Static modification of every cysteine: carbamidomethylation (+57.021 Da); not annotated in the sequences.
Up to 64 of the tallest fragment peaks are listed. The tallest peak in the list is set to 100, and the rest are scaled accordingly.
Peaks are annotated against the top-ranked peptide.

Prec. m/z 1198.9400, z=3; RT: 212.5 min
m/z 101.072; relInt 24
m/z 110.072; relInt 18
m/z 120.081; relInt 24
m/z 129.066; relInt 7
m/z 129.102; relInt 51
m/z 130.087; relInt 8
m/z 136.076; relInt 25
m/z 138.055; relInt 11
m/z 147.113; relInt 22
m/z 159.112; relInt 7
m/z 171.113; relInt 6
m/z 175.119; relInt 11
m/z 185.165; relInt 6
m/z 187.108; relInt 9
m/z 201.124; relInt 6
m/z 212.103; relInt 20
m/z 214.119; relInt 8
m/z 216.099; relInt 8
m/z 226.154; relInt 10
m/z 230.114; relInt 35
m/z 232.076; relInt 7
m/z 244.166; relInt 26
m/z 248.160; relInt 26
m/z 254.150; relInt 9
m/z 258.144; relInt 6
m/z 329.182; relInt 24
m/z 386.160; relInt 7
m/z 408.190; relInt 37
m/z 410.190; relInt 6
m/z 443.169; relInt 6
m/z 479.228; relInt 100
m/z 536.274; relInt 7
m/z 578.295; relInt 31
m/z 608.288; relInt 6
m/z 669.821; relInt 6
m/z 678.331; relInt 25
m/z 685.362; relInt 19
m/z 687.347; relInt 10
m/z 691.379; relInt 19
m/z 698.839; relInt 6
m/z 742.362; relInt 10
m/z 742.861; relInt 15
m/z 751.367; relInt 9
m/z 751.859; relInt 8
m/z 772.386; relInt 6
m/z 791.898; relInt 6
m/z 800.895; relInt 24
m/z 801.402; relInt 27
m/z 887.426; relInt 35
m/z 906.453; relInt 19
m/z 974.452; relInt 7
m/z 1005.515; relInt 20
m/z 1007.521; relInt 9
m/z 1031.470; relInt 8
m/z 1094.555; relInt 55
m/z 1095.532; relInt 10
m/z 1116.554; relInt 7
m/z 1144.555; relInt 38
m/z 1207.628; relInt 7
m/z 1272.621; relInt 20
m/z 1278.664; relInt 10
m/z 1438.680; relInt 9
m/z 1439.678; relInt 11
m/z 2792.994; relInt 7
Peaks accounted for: y1 (147.113); y2 (248.160); y3 (408.190); y4 (479.228); y5 (578.295); y6 (691.379); y9 (1007.521); y10 (1094.555); y11 (1207.628); y12 (1278.664); y13 (1438.680); b2 (187.108); b3 (258.144); b7 (772.386); b8 (887.426); b9 (974.452); b10 (1031.470); b11 (1144.555); b12 (1272.621); b13^2 (687.347); b14^2 (751.367); b15^2 (800.895); y1-18 (129.102); y1-17 (130.087); b13-18^2 (678.331); b14-18^2 (742.362); b14-17^2 (742.861); b15-18^2 (791.898); b20-18^2 (1005.515); a2 (159.112); a11 (1116.554); internal VA (171.113); internal LS (201.124); internal QT-18 (212.103); internal AAA (214.119); internal SQ (216.099); internal QT (230.114); internal CA (232.076); internal TQV (329.182); immonium Q (101.072); b15^2 iso1 (801.402); y13 iso1 (1439.678)
Best candidate: SVAQRTEDSGLQTQVIAAATQCALSTSQLVACTK isolated at M+1
Estimated confidence: 90%
Formula: C147H253N45O55S2; Theoretical neutral mass: 3592.7825 Da; Explained intensity: 76%; Protein match: Talin-1 (TLN1, Q9Y490); Position in protein: 688-721

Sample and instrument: Sample source (organism): Homo sapiens. Sample conditions: material: peripheral blood mononuclear cells; treatment: inflammatory stimulation plus dexamethasone; extract: cytoplasmic proteins. The protein sample was treated with trypsin for digestion. Ions fragmented via HCD.